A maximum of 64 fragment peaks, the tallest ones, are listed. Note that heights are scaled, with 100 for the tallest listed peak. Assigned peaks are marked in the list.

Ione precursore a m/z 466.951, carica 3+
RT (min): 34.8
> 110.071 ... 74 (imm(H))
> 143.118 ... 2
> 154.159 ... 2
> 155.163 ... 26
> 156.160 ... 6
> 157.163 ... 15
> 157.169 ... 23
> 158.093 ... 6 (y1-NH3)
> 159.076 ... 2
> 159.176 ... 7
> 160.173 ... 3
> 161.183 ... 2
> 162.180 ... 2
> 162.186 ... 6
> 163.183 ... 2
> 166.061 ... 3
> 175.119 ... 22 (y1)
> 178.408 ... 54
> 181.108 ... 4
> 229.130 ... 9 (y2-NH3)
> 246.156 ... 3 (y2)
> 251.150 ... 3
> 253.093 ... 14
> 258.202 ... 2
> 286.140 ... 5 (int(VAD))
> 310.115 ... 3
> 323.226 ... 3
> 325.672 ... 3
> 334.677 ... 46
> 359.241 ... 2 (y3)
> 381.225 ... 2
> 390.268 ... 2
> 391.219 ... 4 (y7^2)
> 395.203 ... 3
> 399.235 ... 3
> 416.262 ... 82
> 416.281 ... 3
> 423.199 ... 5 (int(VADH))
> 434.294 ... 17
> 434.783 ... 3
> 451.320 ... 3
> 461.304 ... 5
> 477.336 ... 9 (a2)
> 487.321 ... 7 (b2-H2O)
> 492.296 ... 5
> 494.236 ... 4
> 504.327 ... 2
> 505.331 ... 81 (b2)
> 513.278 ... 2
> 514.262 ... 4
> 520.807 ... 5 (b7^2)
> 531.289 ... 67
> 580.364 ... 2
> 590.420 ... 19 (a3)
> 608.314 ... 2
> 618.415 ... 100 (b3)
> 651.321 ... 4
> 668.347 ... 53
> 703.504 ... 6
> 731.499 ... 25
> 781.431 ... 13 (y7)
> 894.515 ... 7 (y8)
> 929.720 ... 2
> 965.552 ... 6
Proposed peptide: [TMTpro]-TVLVADHLAR
Posterior probability: 0.90
Modified residues: a TMTpro tag on the N-terminus; Formula: C56[13C]7H108N16[15N]2O17; Theoretical neutral mass: 1397.8315 Da; Matched intensity: 41%; Bond coverage: 5 of 9; Source protein: DALR anticodon-binding domain-containing protein 3 (DALRD3, Q5D0E6); Taxon: Homo sapiens; Observed mass: 1397.831 Da

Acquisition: The sample is from Homo sapiens. Sample conditions: strain: HCT116; material: cell lysate; extract: soluble fraction after 48-58 °C heat gradient; multiplexed treatments: water control, O-acetyl-ADP-ribose, ADP-ribose, nicotinamide, NAD, AMP (1 mM each). The digest was prepared with trypsin. Acquired on Orbitrap Fusion Lumos with HCD.